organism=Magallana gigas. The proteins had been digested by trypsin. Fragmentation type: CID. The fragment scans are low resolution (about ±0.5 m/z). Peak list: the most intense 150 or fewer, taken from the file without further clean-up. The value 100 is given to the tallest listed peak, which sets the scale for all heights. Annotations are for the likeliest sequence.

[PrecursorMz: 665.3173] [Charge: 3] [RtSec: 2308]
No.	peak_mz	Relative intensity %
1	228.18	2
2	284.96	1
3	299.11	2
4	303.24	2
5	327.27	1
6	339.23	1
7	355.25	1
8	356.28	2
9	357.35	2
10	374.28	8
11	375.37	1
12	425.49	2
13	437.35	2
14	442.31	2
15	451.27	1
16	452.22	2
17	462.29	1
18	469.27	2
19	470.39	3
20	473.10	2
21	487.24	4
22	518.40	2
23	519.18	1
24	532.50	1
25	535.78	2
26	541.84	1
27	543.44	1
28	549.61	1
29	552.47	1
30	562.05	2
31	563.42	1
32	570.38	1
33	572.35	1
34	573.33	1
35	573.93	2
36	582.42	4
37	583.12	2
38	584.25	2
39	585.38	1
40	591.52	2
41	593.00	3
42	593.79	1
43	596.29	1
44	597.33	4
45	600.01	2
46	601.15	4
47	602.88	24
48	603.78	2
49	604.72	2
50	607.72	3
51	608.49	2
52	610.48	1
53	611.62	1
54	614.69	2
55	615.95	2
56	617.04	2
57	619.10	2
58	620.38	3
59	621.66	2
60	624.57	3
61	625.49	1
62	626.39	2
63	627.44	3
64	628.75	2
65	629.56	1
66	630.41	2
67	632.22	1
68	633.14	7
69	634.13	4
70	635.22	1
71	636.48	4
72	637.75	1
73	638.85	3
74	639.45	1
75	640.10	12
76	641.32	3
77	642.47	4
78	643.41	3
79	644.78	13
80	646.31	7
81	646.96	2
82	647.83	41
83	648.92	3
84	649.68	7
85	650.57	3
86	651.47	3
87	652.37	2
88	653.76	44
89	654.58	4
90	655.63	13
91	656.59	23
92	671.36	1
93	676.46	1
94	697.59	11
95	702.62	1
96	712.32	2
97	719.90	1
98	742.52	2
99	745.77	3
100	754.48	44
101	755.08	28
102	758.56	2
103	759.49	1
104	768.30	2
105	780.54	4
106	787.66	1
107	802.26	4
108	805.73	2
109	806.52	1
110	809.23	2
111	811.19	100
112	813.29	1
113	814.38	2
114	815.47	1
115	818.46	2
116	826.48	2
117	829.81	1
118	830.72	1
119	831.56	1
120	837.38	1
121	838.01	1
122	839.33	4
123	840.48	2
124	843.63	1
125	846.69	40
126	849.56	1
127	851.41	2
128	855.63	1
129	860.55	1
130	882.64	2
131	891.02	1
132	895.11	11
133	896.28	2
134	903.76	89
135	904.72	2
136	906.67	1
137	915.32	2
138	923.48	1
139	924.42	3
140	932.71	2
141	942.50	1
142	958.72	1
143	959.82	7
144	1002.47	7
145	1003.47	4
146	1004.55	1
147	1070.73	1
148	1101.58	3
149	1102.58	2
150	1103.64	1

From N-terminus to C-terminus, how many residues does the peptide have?
Residue count: 17.

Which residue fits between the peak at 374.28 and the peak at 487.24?
The spacing of 112.96 matches leucine or isoleucine (L/I), whose residue mass is 113.08.

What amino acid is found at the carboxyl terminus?
Residue: lysine (K).

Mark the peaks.
b4	374.28
b4 iso1	375.37
b5-17	470.39
b5	487.24
y9^2+	582.42
y15^3+	602.88
y10^2+	640.10
y11^2+	697.59
y12^2+	754.48
y13^2+	811.19
y14^2+	846.69
y15^2+	903.76

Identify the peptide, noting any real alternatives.
- STNALNDDQWHTVHVEK 99%

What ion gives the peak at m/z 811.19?
Ion: y13^2+. m/z: 811.19. Corresponds to the last 13 residues (LNDDQWHTVHVEK), charge 2+.

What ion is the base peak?
m/z 811.19 is y13^2+: the last 13 residues (LNDDQWHTVHVEK), charge 2+.

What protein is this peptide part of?
Neurexin-4 (CGI_10021955, K1Q109), residues 898 to 914; the same sequence is also encoded elsewhere (other genes: 2).